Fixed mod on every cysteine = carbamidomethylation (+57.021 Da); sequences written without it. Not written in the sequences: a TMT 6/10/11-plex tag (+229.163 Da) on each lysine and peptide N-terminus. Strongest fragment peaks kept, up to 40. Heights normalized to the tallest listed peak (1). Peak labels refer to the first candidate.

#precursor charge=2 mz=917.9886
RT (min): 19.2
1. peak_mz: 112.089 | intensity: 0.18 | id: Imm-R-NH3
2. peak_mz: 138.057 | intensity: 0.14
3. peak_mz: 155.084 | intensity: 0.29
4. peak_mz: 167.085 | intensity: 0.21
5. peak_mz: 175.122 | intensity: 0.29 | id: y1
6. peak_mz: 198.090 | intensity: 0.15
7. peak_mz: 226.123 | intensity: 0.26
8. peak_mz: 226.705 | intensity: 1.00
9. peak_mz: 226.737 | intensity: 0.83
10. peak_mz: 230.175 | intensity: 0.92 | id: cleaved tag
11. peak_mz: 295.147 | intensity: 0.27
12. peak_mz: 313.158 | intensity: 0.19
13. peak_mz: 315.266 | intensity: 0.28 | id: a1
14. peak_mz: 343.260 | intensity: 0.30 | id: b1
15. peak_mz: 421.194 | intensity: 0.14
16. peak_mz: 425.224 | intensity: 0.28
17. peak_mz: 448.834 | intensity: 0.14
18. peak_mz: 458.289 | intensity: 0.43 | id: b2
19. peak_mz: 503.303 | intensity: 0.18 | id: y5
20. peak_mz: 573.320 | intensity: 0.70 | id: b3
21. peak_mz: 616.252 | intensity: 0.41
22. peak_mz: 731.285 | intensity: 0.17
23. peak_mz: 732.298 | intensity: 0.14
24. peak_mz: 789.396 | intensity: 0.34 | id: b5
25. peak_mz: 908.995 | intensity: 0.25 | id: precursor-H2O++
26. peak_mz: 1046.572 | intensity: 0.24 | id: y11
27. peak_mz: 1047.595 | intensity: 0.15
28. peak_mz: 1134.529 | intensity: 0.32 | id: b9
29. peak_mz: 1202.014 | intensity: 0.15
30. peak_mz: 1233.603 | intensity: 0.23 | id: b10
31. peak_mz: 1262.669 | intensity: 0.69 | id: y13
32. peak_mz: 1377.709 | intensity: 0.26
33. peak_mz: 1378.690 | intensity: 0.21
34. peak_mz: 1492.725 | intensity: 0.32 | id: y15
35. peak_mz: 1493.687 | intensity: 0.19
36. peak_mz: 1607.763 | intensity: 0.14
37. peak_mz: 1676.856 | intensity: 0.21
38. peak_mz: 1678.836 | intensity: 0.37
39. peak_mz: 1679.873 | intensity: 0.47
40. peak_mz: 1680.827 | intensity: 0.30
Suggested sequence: IDDSESGSNVVALGSR
How sure: very strong
Modified residues: only the fixed ones; Error: +19.3 ppm; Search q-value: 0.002; Neutral mass: 1833.963 Da

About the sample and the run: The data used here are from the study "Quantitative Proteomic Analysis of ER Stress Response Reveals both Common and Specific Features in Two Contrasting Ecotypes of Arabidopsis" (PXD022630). Taxonomy: Arabidopsis thaliana. Conditions of this sample: material: whole seedlings. The protein sample was treated with trypsin for digestion. Precursors were fragmented using HCD; instrument: Q Exactive.